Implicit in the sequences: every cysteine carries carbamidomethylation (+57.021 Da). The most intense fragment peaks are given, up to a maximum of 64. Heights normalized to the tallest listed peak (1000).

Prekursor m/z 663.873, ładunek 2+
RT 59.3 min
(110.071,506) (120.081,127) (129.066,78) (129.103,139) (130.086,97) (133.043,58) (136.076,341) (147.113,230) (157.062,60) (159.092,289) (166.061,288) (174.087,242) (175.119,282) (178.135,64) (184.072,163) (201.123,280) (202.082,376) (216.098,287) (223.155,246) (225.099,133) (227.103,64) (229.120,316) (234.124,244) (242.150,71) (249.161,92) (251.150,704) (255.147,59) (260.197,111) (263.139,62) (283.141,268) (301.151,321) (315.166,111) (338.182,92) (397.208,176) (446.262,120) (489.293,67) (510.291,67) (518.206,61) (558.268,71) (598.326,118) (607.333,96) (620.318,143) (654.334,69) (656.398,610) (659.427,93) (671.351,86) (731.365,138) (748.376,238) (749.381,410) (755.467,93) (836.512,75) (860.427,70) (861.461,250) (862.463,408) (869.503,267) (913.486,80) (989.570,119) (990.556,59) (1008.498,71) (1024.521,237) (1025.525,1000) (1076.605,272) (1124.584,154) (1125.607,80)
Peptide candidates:
* LHSSFVPLGELK, secure, 99%
Elemental formula: C62H99N15O17
Share of listed intensity explained: 32%
Bonds covered: 8 of 11
Taxon: Homo sapiens
Measured neutral mass: 1325.731 Da
Termini: one end was not made by the enzyme
Residues whose order the peaks leave open: S4-F5, P7-L8, G9-E10
Identified fragments: {"110.07": "Imm-H", "120.08": "Imm-F", "129.10": "y1-H2O+", "130.09": "y1-NH3+", "147.11": "y1+", "223.16": "a2+", "251.15": "b2+", "260.20": "y2+", "338.18": "b3+", "397.21": "int PLGE", "446.26": "y4+", "510.29": "int PLGEL", "598.33": "y11-H2O++", "607.33": "y11++", "656.40": "y6+", "671.35": "b6+", "755.47": "y7+", "989.57": "y9+", "1076.61": "y10+"}

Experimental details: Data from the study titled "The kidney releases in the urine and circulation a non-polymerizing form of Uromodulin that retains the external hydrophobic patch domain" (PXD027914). The analysed material came from Homo sapiens. Conditions of this sample: material: urine; method: Orbitrap Exploris 480, FAIMS 3 compensation voltages, 180 min gradient. The sample was digested using trypsin. The technique used to fragment the peptides was HCD.